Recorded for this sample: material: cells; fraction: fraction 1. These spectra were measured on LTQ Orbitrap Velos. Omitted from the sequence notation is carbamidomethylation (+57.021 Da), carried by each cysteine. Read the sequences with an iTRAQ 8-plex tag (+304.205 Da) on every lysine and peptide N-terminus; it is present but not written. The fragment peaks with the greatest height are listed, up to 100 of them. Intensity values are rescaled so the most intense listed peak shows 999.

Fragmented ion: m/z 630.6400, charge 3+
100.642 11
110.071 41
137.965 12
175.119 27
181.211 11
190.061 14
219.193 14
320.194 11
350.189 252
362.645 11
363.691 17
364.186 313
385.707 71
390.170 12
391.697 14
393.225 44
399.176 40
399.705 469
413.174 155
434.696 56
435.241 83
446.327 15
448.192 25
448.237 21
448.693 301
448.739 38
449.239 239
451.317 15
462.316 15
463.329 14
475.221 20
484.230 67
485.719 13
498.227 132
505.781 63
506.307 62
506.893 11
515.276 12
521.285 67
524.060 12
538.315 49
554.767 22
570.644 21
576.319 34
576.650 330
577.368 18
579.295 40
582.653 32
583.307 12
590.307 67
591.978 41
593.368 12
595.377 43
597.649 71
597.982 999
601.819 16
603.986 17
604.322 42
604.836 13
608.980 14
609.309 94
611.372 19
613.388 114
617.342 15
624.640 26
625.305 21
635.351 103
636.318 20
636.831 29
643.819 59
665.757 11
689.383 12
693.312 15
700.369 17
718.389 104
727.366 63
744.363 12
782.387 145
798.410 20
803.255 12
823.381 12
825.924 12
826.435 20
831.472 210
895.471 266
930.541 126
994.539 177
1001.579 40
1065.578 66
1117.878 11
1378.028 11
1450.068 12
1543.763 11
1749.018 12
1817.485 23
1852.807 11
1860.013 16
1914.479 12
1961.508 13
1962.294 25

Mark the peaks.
{"175.119": "y1 +R", "393.225": "y3 +FA", "506.307": "y4 +L", "635.351": "y5 +E", "782.387": "y6 +M(ox)", "391.697": "y6^2", "895.471": "y7 +L", "448.237": "y7^2", "994.539": "y8 +V", "1065.578": "y9 +A", "601.819": "y10^2 +H", "521.285": "b2 +TD", "413.174": "b4^2 +S(ph)H", "448.693": "b5^2 +A", "498.227": "b6^2 +V", "554.767": "b7^2 +L", "617.342": "y5-H2O", "718.389": "y6-CH4SO", "831.472": "y7-CH4SO", "930.541": "y8-CH4SO", "1001.579": "y9-CH4SO", "590.307": "b3-H3PO4", "727.366": "b4-H3PO4", "364.186": "b4-H3PO4^2", "798.410": "b5-H3PO4", "399.705": "b5-H3PO4^2", "449.239": "b6-H3PO4^2", "505.781": "b7-H3PO4^2", "579.295": "b8-H3PO4^2", "643.819": "b9-H3PO4^2", "700.369": "b10-H3PO4^2", "597.982": "p-H3PO4^3", "609.309": "p-CH4SO^3", "624.640": "p-H2O^3", "390.170": "internal-LM(ox)E", "110.071": "imm(H)"}

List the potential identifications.
TDS(ph)HAVLM(ox)ELFAR (90%); T(ph)DSHAVLM(ox)ELFAR (5%)
The site of the modification is ambiguous.

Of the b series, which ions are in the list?
b2, b4, b5, b6 and b7.

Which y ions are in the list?
y1, y3, y4, y5, y6, y7, y8, y9 and y10.

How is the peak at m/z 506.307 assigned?
m/z 506.307 is y4: the last 4 residues (LFAR), charge 1+.